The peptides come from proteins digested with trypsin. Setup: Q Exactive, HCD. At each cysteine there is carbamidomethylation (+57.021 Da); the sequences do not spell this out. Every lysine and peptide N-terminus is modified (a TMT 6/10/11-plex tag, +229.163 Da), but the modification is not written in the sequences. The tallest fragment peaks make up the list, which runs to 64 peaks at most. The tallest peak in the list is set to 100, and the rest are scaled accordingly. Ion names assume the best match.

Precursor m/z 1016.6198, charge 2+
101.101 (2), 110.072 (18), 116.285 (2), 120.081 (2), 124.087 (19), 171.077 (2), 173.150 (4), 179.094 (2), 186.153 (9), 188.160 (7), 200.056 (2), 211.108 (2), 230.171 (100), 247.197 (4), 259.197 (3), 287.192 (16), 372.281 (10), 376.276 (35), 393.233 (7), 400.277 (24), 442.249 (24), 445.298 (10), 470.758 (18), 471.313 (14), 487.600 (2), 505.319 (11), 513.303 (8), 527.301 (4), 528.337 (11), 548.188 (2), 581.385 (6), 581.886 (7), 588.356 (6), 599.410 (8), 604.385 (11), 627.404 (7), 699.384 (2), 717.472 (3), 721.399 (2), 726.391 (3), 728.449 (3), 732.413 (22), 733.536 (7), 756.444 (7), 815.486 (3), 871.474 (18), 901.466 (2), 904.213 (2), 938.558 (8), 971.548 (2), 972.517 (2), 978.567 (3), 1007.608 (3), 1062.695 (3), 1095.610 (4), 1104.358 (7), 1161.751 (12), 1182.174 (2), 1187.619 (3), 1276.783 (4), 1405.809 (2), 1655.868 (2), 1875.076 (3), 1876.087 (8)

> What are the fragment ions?
intact tag	230.171
a1	259.197
b1	287.192
a2	372.281
y1	376.276
b2	400.277
b3	471.313
b4	528.337
y6^2	581.385
y6^2 M+1	581.886
a5	599.410
b5	627.404
a6	728.449
y2	733.536
b6	756.444
b7	871.474
precursor-H2O^2	1007.608
y5	1062.695
y7	1276.783

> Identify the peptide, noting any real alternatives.
GLAGVEN[Deamidated]VSELKK
Reliability: 0.99

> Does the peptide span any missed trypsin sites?
Cleavage did not occur after K12; the total is 1.